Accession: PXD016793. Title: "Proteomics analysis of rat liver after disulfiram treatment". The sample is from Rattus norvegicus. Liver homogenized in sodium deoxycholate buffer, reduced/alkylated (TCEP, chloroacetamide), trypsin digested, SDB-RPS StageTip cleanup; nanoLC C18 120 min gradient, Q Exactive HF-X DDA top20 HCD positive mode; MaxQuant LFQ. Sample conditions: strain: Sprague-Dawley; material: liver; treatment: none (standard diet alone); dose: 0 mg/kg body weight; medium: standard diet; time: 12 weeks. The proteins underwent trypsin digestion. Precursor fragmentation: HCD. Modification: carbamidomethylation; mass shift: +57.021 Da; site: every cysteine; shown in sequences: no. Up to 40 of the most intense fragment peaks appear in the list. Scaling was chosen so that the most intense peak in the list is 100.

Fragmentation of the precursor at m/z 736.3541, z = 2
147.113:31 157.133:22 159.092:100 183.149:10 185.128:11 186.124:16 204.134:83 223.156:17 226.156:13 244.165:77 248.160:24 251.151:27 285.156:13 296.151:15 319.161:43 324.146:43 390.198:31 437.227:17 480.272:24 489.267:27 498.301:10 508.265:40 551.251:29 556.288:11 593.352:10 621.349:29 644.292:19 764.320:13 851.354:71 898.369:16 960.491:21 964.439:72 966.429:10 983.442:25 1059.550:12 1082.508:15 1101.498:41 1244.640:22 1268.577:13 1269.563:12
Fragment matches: y1 (147.113) | y2 (204.134) | y3 (319.161) | y4 (390.198) | y5 (489.267) | y7 (764.320) | y8 (851.354) | y9 (964.439) | y10 (1101.498) | y10^2+ (551.251) | y11^2+ (644.292) | b2 (185.128) | b4 (508.265) | b5 (621.349) | b8 (983.442) | b9 (1082.508) | b11 (1268.577) | y2-18 (186.124) | y11-18 (1269.563) | a2 (157.133) | a4 (480.272) | a5 (593.352) | int. HL-28 (223.156) | int. HL (251.151) | int. WH-28 (296.151) | int. WH (324.146) | int. LWH (437.227) | immonium W (159.092)
Possible peptides:
  ALWHLSCDVADGK (prob. 0.99)
Modifications: only the fixed ones; Chemical formula: C64H98N18O20S; Theoretical neutral mass: 1470.6925 Da; Intensity explained: 79%; Cleavages seen: 10 of 12; From protein: Glycogen debranching enzyme (Agl, A6HVA9); Protein positions: 253-265; Order not shown by the fragments: A1-L2, C7-D8